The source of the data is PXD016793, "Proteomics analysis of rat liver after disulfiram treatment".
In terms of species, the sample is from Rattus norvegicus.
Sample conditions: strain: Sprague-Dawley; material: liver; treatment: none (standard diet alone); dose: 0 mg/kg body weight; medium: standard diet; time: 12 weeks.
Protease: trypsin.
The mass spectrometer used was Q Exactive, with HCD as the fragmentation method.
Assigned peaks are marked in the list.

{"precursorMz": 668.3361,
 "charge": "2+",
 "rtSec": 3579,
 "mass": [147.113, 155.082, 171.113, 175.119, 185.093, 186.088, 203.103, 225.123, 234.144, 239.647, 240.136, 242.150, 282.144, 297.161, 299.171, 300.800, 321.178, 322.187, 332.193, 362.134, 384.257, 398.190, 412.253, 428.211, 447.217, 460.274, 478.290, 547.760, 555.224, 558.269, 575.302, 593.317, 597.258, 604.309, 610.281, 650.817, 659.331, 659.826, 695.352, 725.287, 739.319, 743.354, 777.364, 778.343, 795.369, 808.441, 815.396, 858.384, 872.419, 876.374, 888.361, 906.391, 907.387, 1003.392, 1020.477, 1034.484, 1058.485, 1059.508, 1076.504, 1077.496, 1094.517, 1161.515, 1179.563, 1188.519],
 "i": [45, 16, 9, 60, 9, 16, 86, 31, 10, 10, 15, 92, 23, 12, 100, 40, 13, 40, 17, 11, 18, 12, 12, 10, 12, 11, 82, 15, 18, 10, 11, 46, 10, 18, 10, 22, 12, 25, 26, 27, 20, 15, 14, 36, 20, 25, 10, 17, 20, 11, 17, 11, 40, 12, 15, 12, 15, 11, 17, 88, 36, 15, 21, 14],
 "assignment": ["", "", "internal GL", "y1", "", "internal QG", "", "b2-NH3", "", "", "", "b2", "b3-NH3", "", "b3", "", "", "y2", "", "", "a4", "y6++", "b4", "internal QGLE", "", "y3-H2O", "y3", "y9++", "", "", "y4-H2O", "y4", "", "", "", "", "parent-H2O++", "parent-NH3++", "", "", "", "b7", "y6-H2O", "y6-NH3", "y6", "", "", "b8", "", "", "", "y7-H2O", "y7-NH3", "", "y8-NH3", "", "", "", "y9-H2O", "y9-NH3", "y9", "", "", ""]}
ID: LQGLESDDRFR (prob. 99%)
PTMs: none
Molecular formula: C56H90N18O20
Theoretical neutral mass: 1334.6579 Da
Explained intensity: 59%
Protein match: Peroxiredoxin-4 (Prdx4, Q9Z0V5)
Taxon: Rattus norvegicus
Measured neutral mass: 1334.658 Da
Cleavage: one end was not made by the enzyme